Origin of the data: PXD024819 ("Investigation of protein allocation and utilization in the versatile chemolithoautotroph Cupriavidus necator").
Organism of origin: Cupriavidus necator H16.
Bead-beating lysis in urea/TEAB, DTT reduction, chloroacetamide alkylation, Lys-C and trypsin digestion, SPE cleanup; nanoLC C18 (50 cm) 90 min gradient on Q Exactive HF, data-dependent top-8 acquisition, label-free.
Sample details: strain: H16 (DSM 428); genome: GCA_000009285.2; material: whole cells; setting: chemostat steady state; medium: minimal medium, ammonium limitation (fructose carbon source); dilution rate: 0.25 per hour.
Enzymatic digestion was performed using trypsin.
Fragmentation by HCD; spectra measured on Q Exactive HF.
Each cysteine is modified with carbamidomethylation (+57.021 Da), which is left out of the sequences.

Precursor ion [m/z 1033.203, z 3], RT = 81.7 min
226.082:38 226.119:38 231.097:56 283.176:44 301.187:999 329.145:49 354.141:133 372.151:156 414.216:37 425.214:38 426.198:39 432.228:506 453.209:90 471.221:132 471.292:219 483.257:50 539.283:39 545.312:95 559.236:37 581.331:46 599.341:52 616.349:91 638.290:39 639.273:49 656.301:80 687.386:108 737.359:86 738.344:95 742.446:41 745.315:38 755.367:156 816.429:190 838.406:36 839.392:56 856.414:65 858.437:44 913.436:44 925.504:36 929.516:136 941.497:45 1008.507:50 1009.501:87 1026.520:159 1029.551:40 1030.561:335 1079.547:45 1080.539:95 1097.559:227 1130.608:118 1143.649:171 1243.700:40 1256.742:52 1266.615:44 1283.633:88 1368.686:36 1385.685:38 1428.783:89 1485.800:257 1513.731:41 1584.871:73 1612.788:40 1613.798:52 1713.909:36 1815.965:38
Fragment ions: 301.187 = y3 +PGK; 432.228 = y4 +M; 545.312 = y5 +I; 616.349 = y6 +A; 687.386 = y7 +A; 816.429 = y8 +E; 929.516 = y9 +I; 1030.561 = y10 +T; 1143.649 = y11 +L; 1428.783 = y14 +GDL; 1485.800 = y15 +G; 1584.871 = y16 +V; 1713.909 = y17 +E; 372.151 = b3 +ENQ; 471.221 = b4 +V; 656.301 = b6 +GQ; 755.367 = b7 +V; 856.414 = b8 +T; 913.436 = b9 +G; 1026.520 = b10 +L; 1097.559 = b11 +A; 1283.633 = b12 +W; 1513.731 = b14 +TE; 1612.788 = b15 +V; 283.176 = y3-H2O; 414.216 = y4-H2O; 226.082 = b2-H2O; 354.141 = b3-H2O; 453.209 = b4-H2O; 638.290 = b6-H2O; 639.273 = b6-NH3; 737.359 = b7-H2O; 738.344 = b7-NH3; 838.406 = b8-H2O; 839.392 = b8-NH3; 1008.507 = b10-H2O; 1009.501 = b10-NH3; 1079.547 = b11-H2O; 1080.539 = b11-NH3; 1266.615 = b12-NH3; 231.097 = TE internal; 329.145 = VGGD internal; 1613.798 = b15 iso1
Ranking:
1) ENQVGQVTGLAWTEVGGDLLTIEAAIMPGK [0.99]
Mods: none | Formula: C136H221N35O45S | Theoretical neutral mass: 3096.5802 Da | Cleavages seen: 22 of 29 | Protein: Lon protease (lon, Q0KBK2) | Organism: Cupriavidus necator